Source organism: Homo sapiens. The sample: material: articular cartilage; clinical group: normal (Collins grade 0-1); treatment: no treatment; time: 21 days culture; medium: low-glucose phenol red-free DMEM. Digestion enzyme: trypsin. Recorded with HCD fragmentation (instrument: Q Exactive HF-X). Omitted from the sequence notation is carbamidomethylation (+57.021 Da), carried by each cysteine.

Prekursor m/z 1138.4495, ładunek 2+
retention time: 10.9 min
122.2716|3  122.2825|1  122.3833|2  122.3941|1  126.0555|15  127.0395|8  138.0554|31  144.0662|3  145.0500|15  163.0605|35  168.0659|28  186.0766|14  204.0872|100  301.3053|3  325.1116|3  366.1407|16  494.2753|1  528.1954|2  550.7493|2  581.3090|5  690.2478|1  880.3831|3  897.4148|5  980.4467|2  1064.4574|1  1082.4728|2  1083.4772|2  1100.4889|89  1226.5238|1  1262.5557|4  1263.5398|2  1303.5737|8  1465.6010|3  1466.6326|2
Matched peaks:
494.2753 → y4
581.3090 → y5
138.0554 → ox HexNAc fragment
144.0662 → ox HexNAc fragment
168.0659 → ox HexNAc-2H2O
186.0766 → ox HexNAc-H2O
204.0872 → ox HexNAc
366.1407 → ox HexHexNAc
528.1954 → ox Hex2HexNAc
550.7493 → Y1^2
897.4148 → Y0
1100.4889 → Y1
1303.5737 → Y2
1465.6010 → Y3
Best candidate: SN[Glycan:HexNAc2Hex6]DSGVYR, probability 90%
PTMs: an N-glycan of composition HexNAc2Hex6 on N2
Chemical formula: C88H142N14O55
Calculated mass: 2274.8745 Da
Intensity explained: 74%
Bond coverage: 2 of 7
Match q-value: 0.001
Source protein: Aggrecan core protein (ACAN, P16112)
Position in protein: 125-132
Precursor neutral mass: 2274.884 Da